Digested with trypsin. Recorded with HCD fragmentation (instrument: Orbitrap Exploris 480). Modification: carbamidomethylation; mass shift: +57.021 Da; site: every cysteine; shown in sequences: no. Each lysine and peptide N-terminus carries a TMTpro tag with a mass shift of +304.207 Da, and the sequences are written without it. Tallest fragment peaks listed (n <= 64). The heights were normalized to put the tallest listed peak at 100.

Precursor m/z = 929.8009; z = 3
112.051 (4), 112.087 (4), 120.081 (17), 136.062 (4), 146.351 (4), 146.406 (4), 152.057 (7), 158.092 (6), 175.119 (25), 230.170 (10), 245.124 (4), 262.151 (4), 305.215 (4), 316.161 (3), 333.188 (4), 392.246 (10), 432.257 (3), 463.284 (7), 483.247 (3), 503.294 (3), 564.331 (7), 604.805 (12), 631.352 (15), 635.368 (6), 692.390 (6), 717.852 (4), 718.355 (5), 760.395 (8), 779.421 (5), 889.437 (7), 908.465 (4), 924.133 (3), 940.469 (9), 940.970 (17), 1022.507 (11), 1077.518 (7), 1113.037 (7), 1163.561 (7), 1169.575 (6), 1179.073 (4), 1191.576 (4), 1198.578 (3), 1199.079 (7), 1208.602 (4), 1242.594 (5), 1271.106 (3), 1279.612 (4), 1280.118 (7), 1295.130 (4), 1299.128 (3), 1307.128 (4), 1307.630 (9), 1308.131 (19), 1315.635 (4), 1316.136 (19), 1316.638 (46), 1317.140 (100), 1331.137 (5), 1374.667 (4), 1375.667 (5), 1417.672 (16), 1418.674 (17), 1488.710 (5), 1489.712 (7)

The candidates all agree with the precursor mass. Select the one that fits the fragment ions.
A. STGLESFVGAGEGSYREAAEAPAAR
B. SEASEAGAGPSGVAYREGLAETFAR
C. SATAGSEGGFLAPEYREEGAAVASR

Answer: C
b and y ions that find a matching peak: 4 for A, 4 for B and 22 for C.

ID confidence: 0.99
Fragment assignments: 175.119 (y1+), 120.081 (immonium F), 940.970 (b16-H2O++), 1418.674 (y13-NH3+ iso1), 1417.672 (y13-NH3+), 631.352 (y7+), 604.805 (y11++), 1022.507 (b9+), 392.246 (b1+), 940.469 (y18++), 760.395 (y8+), 1199.079 (y24++ iso1), 564.331 (b3+), 889.437 (y9+), 1489.712 (y14-NH3+ iso1), 463.284 (b2+), 635.368 (b4+), 692.390 (b5+), 1169.575 (b10+), 158.092 (y1-NH3+), 718.355 (y13++ iso1), 1488.710 (y14-NH3+), 779.421 (b6+), 333.188 (y3+), 1191.576 (y11-NH3+), 112.087 (immonium R-NH3), 245.124 (y2-NH3+), 908.465 (b7+), 1208.602 (y11+), 262.151 (y2+), 305.215 (tag ion), 717.852 (y13++), 1198.578 (y24++), 316.161 (y3-NH3+), 503.294 (y5+), 924.133 (p-NH3+++), 432.257 (y4+)